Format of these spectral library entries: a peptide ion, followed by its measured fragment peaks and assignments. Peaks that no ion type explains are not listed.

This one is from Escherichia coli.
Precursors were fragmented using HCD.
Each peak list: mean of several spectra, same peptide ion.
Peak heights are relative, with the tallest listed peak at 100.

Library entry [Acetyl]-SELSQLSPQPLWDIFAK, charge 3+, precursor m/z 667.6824
147.11 15 y1
159.09 15 W immonium
183.15 27 internal-PL-CO
198.12 11 internal-PQ-CO
201.12 22 y2-NH3
211.14 18 internal-PL
215.14 15 internal-EL-CO
216.10 38 internal-SQ
218.15 10 y2
226.12 58 internal-PQ
241.08 74 b2-H2O
242.15 17 internal-QL
243.13 8 internal-EL
259.09 30 b2
311.17 12 internal-LSQ-H2O
313.15 8 internal-SPQ
329.18 23 internal-LSQ
344.18 19 a3
365.22 16 y3
372.18 38 b3
416.21 12 internal-SQLS
441.20 15 b4-H2O
459.21 19 b4
478.30 15 y4
495.28 16 y8^2
512.25 23 internal-PLWD
593.33 15 y5
625.33 13 internal-PLWDI
779.41 37 y6
892.49 13 y7
989.55 100 y8
1214.66 28 y10
1301.69 11 y11
Estimated confidence: 99%

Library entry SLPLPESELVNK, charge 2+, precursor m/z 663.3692
102.06 4 E immonium
129.10 17 y1-H2O
130.09 5 y1-NH3
147.11 9 y1
173.13 48 a2
199.11 3 internal-PE-CO
201.12 19 b2
227.10 7 internal-PE
244.13 2 y2-NH3
261.16 7 y2
298.18 17 b3
314.13 3 internal-PES
360.22 4 y3
443.18 4 internal-PESE
458.24 57 y8^2
473.31 4 y4
514.79 4 y9^2
563.31 8 y10^2
655.33 10 internal-PESELV
689.38 10 y6
818.43 5 y7
897.47 2 y8-H2O
898.45 4 y8-NH3
915.48 100 y8
1028.56 5 y9
1125.62 18 y10
Estimated confidence: 99%

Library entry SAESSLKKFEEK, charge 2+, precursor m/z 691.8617
102.06 25 E immonium
120.08 11 F immonium
129.10 100 y1-H2O
130.09 29 y1-NH3
131.08 71 a2
147.11 62 y1
159.08 96 b2
201.09 8 internal-AE
217.08 9 internal-ES
258.14 39 y2-H2O
276.16 48 y2
288.12 35 b3
375.15 12 b4
387.19 11 y3-H2O
405.20 11 y3
444.17 10 b5-H2O
548.31 51 y9^2
552.27 28 y4
557.26 9 b6-H2O
575.26 10 b6
603.82 26 y10-H2O^2
612.83 54 y10^2
618.81 14 b11^2
648.35 25 y11^2
662.35 13 y5-H2O
680.36 38 y5
682.86 79 p-H2O^2
808.46 33 y6
831.45 13 b8
921.53 20 y7
978.52 12 b9
1008.57 28 y8
1095.60 43 y9
1107.57 31 b10
1224.64 22 y10
1236.61 19 b11
Estimated confidence: 99%